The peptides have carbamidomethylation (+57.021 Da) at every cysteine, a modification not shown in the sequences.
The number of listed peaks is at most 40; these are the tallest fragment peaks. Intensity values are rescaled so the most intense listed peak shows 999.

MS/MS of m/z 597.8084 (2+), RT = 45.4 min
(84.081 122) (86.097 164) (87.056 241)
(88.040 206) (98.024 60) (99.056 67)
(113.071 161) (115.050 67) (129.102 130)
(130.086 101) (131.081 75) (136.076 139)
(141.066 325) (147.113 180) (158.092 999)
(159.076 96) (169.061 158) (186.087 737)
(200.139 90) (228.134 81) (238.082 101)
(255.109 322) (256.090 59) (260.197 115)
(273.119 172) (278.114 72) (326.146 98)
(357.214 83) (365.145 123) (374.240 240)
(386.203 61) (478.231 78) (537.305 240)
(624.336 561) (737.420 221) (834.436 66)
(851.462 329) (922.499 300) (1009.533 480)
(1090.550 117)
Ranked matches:
  NASANLSYNIK (99%)
Mods: none; Error: -1.5 ppm; Matched intensity: 90%; Bonds covered: 9 of 10; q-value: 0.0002; Protein match: Outer membrane protein beta-barrel domain-containing protein (PBR_0800, D8E0H5); Location: 517-527; Observed mass: 1193.602 Da; Order not fixed by the main ion series: N1-A2
Ion assignments: [(84.08, "immonium K-NH3"), (86.10, "immonium L/I"), (87.06, "a1"), (129.10, "y1-H2O"), (130.09, "y1-NH3"), (131.08, "AS-CO internal"), (136.08, "immonium Y"), (141.07, "AS-H2O internal"), (147.11, "y1"), (158.09, "a2"), (159.08, "AS internal"), (169.06, "b2-NH3"), (186.09, "b2"), (200.14, "NL-CO internal"), (228.13, "NL internal"), (255.11, "b3-H2O"), (256.09, "b3-NH3"), (260.20, "y2"), (273.12, "b3"), (278.11, "YN internal"), (326.15, "b4-H2O"), (357.21, "y3-NH3"), (365.15, "SYN internal"), (374.24, "y3"), (386.20, "SANL internal"), (478.23, "NLSY internal"), (537.31, "y4"), (624.34, "y5"), (737.42, "y6"), (834.44, "y7-NH3"), (851.46, "y7"), (922.50, "y8"), (1009.53, "y9")]

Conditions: Sample origin: Segatella baroniae B14. Experimental condition: strain: B14; material: cells; medium: M2-B. Proteolysis: trypsin. How were the spectra acquired? On Q Exactive HF, using HCD.